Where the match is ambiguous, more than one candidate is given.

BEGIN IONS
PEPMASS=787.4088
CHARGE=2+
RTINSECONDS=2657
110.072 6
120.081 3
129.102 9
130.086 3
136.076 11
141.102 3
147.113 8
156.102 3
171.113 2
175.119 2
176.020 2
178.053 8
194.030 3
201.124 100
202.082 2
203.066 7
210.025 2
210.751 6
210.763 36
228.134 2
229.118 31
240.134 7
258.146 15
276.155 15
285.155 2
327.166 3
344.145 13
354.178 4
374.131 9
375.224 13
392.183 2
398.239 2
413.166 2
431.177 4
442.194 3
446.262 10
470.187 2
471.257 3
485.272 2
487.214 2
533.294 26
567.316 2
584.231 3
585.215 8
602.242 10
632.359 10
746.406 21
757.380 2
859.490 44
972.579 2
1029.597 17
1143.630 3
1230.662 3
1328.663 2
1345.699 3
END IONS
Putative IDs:
1) DIDSNGILNVSAVEK 0.99
PTMs: none | Calculated mass: 1572.7995 Da | Intensity explained: 77% | Cleavages seen: 13 of 14 | Peptide ends: one end was not made by the enzyme
Matched peaks: y_1-H2O 129.102 | y_1-NH3 130.086 | y_1 147.113 | internal-GI 171.113 | a_2 201.124 | internal-SN 202.082 | internal-DS 203.066 | internal-LN 228.134 | b_2 229.118 | y_2-H2O 258.146 | y_2 276.155 | internal-NGI 285.155 | b_3 344.145 | internal-DSNG 374.131 | y_3 375.224 | internal-NGIL 398.239 | b_4-H2O 413.166 | b_4 431.177 | y_4 446.262 | y_5 533.294 | b_6-H2O 584.231 | b_6-NH3 585.215 | b_6 602.242 | y_6 632.359 | y_7 746.406 | y_8 859.490 | y_9 972.579 | y_10 1029.597 | y_11 1143.630 | y_12 1230.662 | y_13-NH3 1328.663 | y_13 1345.699

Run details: Species of origin: Macrostomum lignano. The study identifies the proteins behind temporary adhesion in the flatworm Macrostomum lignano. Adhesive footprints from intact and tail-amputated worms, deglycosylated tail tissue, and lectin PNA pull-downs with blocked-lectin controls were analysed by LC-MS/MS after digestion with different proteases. The sample: strain: DV1; material: tail tissue; extract: deglycosylated. Proteolysis: trypsin. Instrument = Q Exactive; fragmentation = HCD.